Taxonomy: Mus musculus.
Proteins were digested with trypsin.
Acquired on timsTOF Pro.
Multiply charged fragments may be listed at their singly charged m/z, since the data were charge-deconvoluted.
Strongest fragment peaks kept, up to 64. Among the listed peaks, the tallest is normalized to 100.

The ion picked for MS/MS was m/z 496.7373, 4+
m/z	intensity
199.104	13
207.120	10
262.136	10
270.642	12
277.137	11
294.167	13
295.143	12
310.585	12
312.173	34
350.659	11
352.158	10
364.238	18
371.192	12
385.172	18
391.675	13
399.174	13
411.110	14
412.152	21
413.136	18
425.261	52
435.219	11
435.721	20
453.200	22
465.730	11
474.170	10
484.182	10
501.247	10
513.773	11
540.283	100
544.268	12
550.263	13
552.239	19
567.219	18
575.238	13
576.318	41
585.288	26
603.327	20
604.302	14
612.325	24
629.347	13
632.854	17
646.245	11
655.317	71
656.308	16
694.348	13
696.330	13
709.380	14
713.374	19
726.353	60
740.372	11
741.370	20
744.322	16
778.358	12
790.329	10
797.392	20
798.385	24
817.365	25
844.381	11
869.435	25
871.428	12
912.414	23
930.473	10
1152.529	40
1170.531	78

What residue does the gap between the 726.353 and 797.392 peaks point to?
The residue matching the gap of 71.039 is alanine (A), residue mass 71.037.

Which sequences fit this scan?
  QELLHHQWDAADDIHR (99%)

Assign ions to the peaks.
312.173	y2
425.261	y3
540.283	y4
655.317	y5
726.353	y6
797.392	y7
912.414	y8
371.192	b3
294.167	y2-H2O
262.136	y4-NH3²⁺
798.385	y13-H2O²⁺
603.327	b5-H2O
604.302	b5-NH3
740.372	b6-H2O
741.370	b6-NH3
869.435	b7-NH3
435.219	b7-NH3²⁺
1170.531	b9-NH3
585.288	b9-H2O²⁺
656.308	b11-H2O²⁺